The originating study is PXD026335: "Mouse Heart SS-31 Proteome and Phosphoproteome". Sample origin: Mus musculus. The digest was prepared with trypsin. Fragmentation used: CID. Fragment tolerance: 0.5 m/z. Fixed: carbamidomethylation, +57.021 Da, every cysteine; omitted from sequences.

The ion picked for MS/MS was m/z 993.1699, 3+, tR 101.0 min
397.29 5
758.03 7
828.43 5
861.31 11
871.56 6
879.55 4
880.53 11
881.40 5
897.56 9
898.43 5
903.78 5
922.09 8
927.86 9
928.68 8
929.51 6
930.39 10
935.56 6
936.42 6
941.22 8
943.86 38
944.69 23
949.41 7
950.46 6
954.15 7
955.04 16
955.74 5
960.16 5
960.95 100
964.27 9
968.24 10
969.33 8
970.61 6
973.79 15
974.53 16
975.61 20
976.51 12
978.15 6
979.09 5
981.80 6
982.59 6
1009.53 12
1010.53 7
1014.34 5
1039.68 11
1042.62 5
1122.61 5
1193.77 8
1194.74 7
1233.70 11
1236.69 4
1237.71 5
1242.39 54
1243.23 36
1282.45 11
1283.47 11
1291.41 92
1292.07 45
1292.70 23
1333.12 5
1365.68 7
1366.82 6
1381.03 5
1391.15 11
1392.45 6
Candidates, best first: {"VPTVPPRPGSS(+79.97)LSGSIENLESEAVFEAK": "very low, 20%", "VPTVPPRPGSSLS(+79.97)GSIENLESEAVFEAK": "very low, 20%", "VPTVPPRPGS(+79.97)SLSGSIENLESEAVFEAK": "very low, 20%", "VPTVPPRPGSSLSGS(+79.97)IENLESEAVFEAK": "very low, 15%", "another sequence or form": "very low, 25%"}
Measured neutral mass: 2976.488 Da
Ions assigned, taking the likeliest candidate: {"880.53": "y8", "1009.53": "y9", "1122.61": "y10", "1236.69": "y11", "1365.68": "y12", "1291.41": "y24(2+)", "861.31": "y24(3+)", "1391.15": "y26(2+)", "397.29": "b4", "871.56": "b17(2+)", "1292.07": "y25-98(2+)", "970.61": "b10-18", "758.03": "b16-98(2+)", "879.55": "b18-98(2+)", "1233.70": "b24-18(2+) or y23-18(2+)", "1282.45": "y24-18(2+) or y24-17(2+)", "960.95": "prec-98(3+)", "881.40": "y8 M+1", "1010.53": "y9 M+1", "1366.82": "y12 M+1"}